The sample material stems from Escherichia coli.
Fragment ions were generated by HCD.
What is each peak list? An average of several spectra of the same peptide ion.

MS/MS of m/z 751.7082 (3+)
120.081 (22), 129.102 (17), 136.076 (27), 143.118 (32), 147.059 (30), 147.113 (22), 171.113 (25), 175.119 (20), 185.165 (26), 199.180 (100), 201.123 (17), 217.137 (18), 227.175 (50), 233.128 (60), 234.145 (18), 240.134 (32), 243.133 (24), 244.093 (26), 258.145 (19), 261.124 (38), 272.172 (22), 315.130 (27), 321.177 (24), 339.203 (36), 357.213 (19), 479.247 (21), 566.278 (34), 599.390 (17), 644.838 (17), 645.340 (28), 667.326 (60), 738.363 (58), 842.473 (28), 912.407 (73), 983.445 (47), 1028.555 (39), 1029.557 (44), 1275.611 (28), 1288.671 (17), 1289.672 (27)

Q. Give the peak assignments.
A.
m/z 912.41: y9+
m/z 667.33: y7+
m/z 738.36: y8+
m/z 983.45: y10+
m/z 339.20: b4-H2O+
m/z 566.28: y6+
m/z 143.12: a2+
m/z 315.13: internal AQD
m/z 244.09: internal QD
m/z 171.11: b2+
m/z 321.18: y3+
m/z 243.13: internal LE
m/z 147.11: y1+
m/z 479.25: y5+
m/z 357.21: b4+
m/z 258.15: b3+
m/z 234.15: y2+
m/z 201.12: internal LS
m/z 129.10: y1-H2O+

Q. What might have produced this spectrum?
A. GLSVLMLEAQDLAC[Propionamide]ATSSASSK 99%

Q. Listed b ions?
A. b2, b3 and b4.

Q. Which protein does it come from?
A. Aerobic glycerol-3-phosphate dehydrogenase (glpD, P13035), residues 26 to 47.